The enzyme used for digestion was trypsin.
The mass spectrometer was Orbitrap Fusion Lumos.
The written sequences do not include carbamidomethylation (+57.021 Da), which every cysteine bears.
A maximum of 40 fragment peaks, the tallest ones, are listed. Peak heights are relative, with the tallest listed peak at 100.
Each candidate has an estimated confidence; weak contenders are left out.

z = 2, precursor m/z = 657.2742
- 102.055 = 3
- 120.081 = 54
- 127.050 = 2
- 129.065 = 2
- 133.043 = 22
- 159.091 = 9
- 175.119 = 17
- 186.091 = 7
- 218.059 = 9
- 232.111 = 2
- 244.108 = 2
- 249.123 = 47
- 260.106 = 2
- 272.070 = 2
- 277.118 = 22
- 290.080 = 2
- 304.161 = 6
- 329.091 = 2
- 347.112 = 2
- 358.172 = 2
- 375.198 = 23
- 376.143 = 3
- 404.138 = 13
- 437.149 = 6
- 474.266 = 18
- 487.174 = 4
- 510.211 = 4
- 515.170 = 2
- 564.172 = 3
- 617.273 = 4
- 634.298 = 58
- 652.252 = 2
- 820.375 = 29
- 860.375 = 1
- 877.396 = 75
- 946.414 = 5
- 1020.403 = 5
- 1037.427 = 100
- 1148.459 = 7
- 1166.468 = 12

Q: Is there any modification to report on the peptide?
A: No reportable modification.

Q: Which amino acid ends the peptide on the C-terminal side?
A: It is arginine (R).

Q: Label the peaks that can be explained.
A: 102.055 [immonium E] | 120.081 [immonium F] | 133.043 [immonium C(cam)] | 159.091 [immonium W] | 175.119 [y1] | 218.059 [internal-CG] | 232.111 [internal-CV-CO] | 244.108 [internal-GW] | 249.123 [a2] | 260.106 [internal-CV] | 272.070 [internal-EC-H2O] | 277.118 [b2] | 290.080 [internal-EC] | 304.161 [y2] | 358.172 [y3-NH3] | 375.198 [y3] | 404.138 [internal-CGW] | 437.149 [b3] | 474.266 [y4] | 510.211 [y8-H2O++] | 564.172 [internal-CGWC] | 617.273 [y5-NH3] | 634.298 [y5] | 820.375 [y6] | 860.375 [y7-NH3] | 877.396 [y7] | 1020.403 [y8-NH3] | 1037.427 [y8] | 1148.459 [y9-H2O] | 1166.468 [y9]

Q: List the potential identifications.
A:
  FECGWCVAER (0.99)